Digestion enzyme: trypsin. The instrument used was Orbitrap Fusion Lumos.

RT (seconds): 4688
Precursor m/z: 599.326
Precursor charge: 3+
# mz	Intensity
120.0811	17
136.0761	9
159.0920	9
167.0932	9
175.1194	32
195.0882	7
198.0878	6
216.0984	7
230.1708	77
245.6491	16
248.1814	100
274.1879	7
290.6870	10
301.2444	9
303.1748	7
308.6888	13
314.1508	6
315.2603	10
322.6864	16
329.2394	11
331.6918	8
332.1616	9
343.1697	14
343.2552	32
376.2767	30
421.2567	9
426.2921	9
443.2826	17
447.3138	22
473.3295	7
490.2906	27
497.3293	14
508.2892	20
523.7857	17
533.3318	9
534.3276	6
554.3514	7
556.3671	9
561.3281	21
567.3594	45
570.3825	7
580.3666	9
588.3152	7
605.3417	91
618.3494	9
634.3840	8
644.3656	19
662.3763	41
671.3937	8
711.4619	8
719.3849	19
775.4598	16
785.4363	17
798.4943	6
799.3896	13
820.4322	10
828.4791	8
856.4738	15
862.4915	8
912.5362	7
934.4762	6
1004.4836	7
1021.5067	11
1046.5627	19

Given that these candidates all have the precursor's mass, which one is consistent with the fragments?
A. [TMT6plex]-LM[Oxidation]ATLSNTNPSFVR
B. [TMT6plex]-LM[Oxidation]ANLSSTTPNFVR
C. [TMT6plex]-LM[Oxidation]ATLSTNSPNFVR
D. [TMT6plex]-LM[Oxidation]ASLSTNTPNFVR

Answer: A
b and y ions with a match: 16 for A, 6 for B, 12 for C and 6 for D.

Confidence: 99%
Fragment annotation: 120.0811 (imm F); 175.1194 (y1); 230.1708 (whole tag); 274.1879 (y2); 303.1748 (y5++); 314.1508 (int PSF-H2O); 315.2603 (a1); 332.1616 (int PSF); 343.2552 (b1); 421.2567 (y3); 426.2921 (b2-CH4SO); 490.2906 (b2); 497.3293 (b3-CH4SO); 508.2892 (y4); 533.3318 (a3); 561.3281 (b3); 588.3152 (y5-NH3); 605.3417 (y5); 634.3840 (a4); 644.3656 (b4-H2O); 662.3763 (b4); 711.4619 (b5-CH4SO); 719.3849 (y6); 775.4598 (b5); 798.4943 (b6-CH4SO); 820.4322 (y7); 862.4915 (b6); 912.5362 (b7-CH4SO); 934.4762 (y8); 1004.4836 (y9-NH3); 1021.5067 (y9)